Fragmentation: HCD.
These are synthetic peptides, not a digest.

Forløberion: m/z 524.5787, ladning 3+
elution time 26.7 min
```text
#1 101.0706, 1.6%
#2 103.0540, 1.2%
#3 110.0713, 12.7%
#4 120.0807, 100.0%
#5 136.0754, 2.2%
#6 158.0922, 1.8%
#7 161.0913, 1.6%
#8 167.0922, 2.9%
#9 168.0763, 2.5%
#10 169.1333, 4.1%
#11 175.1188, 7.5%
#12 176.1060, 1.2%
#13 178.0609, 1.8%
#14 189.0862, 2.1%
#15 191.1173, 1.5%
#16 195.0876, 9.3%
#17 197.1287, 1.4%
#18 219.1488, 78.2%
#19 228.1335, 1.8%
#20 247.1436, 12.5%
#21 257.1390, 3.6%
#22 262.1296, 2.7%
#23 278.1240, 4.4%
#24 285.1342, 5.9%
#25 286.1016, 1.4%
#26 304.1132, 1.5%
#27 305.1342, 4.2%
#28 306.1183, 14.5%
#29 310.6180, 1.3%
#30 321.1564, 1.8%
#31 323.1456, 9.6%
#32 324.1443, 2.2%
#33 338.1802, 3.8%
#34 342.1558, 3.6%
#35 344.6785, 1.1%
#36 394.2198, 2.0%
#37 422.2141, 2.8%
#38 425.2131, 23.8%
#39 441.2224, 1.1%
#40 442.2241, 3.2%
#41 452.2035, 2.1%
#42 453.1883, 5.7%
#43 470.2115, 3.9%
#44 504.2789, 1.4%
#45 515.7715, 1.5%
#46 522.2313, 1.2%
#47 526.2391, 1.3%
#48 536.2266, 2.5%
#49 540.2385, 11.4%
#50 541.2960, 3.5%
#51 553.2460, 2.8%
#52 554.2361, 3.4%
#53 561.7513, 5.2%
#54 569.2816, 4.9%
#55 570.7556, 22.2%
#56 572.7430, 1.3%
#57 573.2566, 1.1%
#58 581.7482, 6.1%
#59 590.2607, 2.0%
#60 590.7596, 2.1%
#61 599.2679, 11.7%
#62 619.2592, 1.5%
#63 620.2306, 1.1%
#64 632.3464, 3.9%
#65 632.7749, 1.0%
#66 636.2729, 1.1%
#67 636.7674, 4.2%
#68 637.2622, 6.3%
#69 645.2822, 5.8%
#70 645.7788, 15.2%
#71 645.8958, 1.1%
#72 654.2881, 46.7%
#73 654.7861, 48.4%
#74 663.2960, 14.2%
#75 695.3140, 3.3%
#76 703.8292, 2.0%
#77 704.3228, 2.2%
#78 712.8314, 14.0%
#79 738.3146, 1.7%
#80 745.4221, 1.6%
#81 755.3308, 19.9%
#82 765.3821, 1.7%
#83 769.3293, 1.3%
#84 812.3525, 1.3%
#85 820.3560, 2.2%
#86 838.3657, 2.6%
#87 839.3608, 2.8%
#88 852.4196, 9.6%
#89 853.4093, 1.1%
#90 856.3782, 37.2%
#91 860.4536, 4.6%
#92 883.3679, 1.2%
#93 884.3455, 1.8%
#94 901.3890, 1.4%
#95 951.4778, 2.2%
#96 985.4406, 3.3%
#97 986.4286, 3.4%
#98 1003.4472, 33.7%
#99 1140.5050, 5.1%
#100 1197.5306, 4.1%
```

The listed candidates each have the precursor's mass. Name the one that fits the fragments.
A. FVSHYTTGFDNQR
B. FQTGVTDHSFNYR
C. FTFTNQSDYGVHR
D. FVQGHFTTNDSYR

FVQGHFTTNDSYR, choice D. The number of matched b and y ions is 4 for A, 3 for B, 2 for C and 16 for D.

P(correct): 99%
What each peak is:
| m/z | ion |
|---|---|
| 120.0807 | imm(F) |
| 219.1488 | a2 |
| 654.7861 | y11-NH3++ |
| 654.2881 | y5 |
| 856.3782 | y7 |
| 1003.4472 | y8 |
| 425.2131 | y3 |
| 570.7556 | y9++ |
| 755.3308 | y6 |
| 663.2960 | y11++ |
| 712.8314 | y12++ |
| 110.0713 | imm(H) |
| 247.1436 | b2 |
| 599.2679 | y10++ |
| 540.2385 | y4 |
| 323.1456 | int(QGH) |
| 195.0876 | int(GH) |
| 175.1188 | y1 |
| 637.2622 | y5-NH3 |
| 285.1342 | int(HF) |
| 561.7513 | y9-H2O++ |
| 1140.5050 | y9 |
| 569.2816 | b5 |
| 1197.5306 | y10 |
| 470.2115 | int(QGHF) |
| 338.1802 | y2 |
| 257.1390 | int(HF-CO) |
| 342.1558 | int(GHF) |
| 986.4286 | y8-NH3 |
| 985.4406 | y8-H2O |
| 167.0922 | int(GH-CO) |
| 422.2141 | int(VQGH) |
| 838.3657 | y7-H2O |
| 136.0754 | imm(Y) |
| 704.3228 | y12-NH3++ |
| 590.7596 | y10-NH3++ |
| 590.2607 | y10-H2O++ |
| 703.8292 | y12-H2O++ |
| 158.0922 | y1-NH3 |
| 321.1564 | y2-NH3 |
| 228.1335 | int(VQ) |
| 101.0706 | imm(Q) |
| 522.2313 | y4-H2O |
| 636.2729 | y5-H2O |